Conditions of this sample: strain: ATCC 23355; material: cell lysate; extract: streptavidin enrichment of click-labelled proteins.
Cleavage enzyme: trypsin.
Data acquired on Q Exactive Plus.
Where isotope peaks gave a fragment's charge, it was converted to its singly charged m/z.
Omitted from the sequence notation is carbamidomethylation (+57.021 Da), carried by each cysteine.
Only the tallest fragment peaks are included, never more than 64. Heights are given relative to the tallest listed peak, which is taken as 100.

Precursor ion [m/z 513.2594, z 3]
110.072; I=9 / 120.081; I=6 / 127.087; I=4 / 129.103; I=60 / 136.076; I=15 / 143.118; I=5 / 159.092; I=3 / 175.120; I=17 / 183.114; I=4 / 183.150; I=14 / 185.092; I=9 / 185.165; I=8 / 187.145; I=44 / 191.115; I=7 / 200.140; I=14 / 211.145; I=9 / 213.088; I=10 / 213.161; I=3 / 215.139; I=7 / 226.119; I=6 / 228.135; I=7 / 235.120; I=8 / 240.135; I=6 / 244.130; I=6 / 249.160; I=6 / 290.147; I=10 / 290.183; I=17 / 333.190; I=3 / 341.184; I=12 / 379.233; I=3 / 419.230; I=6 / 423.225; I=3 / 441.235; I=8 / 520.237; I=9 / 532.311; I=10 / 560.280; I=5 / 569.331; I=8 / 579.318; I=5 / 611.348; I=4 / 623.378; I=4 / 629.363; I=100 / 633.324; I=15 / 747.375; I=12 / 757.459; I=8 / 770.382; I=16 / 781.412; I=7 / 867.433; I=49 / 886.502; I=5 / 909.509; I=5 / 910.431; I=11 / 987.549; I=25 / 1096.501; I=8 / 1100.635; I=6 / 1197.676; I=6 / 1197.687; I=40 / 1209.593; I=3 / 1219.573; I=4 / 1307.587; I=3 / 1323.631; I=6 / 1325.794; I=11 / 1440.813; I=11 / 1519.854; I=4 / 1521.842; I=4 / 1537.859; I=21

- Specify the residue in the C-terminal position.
  R, that is, arginine.

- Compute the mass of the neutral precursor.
  (m/z − 1.00728) × 3 = 1536.756 Da.

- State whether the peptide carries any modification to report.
  No modifications to list.

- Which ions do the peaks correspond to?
  867.433: y7+, 187.145: a2+, 175.120: y1+, 770.382: y6+, 633.324: y5+, 290.147: y2+, 110.072: immonium H, 520.237: y4+, 1096.501: y9+, 215.139: b2+, 1323.631: y11+, 1209.593: y10+

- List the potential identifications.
  TLNLNDPHLTEDR - 99%

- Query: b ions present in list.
  b2.

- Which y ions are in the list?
  y1, y2, y4, y5, y6, y7, y9, y10 and y11.

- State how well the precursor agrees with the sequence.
  Taking 513.2584 as the calculated m/z, the error equals +2.0 ppm.

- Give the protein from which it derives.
  Arsenate reductase (arsC, A0A7H8UEL6), residues 70 to 82.